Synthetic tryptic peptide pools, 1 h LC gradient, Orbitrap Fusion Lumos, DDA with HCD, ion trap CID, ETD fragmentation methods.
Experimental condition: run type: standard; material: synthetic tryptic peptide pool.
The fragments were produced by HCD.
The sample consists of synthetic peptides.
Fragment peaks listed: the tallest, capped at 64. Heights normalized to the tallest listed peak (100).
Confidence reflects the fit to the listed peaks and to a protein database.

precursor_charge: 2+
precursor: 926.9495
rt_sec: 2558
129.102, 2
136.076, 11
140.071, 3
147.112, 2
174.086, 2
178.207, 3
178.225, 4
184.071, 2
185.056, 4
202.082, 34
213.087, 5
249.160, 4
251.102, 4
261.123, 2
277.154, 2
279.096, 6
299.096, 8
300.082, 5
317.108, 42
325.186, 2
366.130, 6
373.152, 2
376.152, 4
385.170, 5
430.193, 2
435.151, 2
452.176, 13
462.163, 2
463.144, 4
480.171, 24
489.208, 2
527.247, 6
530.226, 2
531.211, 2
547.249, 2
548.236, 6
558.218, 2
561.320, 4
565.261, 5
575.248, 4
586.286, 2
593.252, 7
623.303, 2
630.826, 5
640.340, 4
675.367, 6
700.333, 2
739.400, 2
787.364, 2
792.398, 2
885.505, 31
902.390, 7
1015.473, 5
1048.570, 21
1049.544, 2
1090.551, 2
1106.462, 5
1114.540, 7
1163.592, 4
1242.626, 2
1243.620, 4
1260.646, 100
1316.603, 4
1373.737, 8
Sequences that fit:
- NSDYLPDYPLNSDLVK [99%]
Mods: none; Molecular formula: C83H125N19O29; Error: -2.5 ppm; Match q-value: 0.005
What each peak is: {"1260.646": "y11", "317.108": "b3", "202.082": "b2", "885.505": "y8", "480.171": "b4", "1048.570": "y9", "452.176": "a4", "136.076": "imm. Y", "299.096": "b3-H2O", "1373.737": "y12", "593.252": "b5", "527.247": "internal PLNSD", "675.367": "y6", "279.096": "internal DY", "366.130": "internal SDY", "300.082": "b3-NH3", "630.826": "y11++", "565.261": "a5", "213.087": "internal PD", "561.320": "y5", "463.144": "b4-NH3", "249.160": "internal YL-CO", "251.102": "internal DY-CO", "1163.592": "y10", "376.152": "internal PDY", "575.248": "b5-H2O", "1243.620": "y11-NH3", "185.056": "b2-NH3", "184.071": "b2-H2O", "147.112": "y1", "325.186": "internal PLN", "586.286": "internal PDYPL", "261.123": "internal YP", "277.154": "internal YL", "700.333": "internal PDYPLN", "462.163": "b4-H2O", "129.102": "y1-H2O", "430.193": "internal LNSD", "1242.626": "y11-H2O", "174.086": "a2"}